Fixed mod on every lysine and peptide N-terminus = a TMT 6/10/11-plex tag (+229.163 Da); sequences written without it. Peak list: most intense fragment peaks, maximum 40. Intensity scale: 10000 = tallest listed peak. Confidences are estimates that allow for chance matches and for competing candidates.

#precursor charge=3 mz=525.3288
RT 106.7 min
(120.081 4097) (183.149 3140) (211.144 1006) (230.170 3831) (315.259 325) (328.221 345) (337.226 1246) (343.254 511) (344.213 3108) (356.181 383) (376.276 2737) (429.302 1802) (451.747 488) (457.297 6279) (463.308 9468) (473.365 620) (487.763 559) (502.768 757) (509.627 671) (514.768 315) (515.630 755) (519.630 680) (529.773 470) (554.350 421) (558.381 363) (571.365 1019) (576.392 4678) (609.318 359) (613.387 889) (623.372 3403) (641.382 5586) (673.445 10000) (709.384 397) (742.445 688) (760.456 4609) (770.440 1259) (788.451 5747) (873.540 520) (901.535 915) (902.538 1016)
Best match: NLPSFIPLSK
Certainty: secure, 99%
PTMs: only the fixed ones
Chemical formula: C69[13C]8H126N14[15N]2O18
Precursor mass error: +0.0 ppm
Neutral mass: 1572.965 Da
Order taken from the database: none
Ions assigned:
imm F 120.08
int(LP-CO) 183.15
int(LP) 211.14
whole tag 230.17
y4-H2O^2 328.22
y4^2 337.23
b1 344.21
y1 376.28
a2 429.30
b2 457.30
y2 463.31
b3 554.35
y3-H2O 558.38
y3 576.39
a4 613.39
b4-H2O 623.37
b4 641.38
y4 673.45
a5 760.46
b5-H2O 770.44
b5 788.45
a6 873.54
b6 901.54
b6 iso1 902.54

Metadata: The sample under study is from Drosophila melanogaster. Recorded for this sample: run type: fraction series; strain: w1118; material: thorax (skeletal muscle), male; mixed conditions: age 1 week and 8 weeks; fraction: 15. Proteins were cut into peptides with trypsin. Instrument: Orbitrap Fusion; fragmentation: HCD.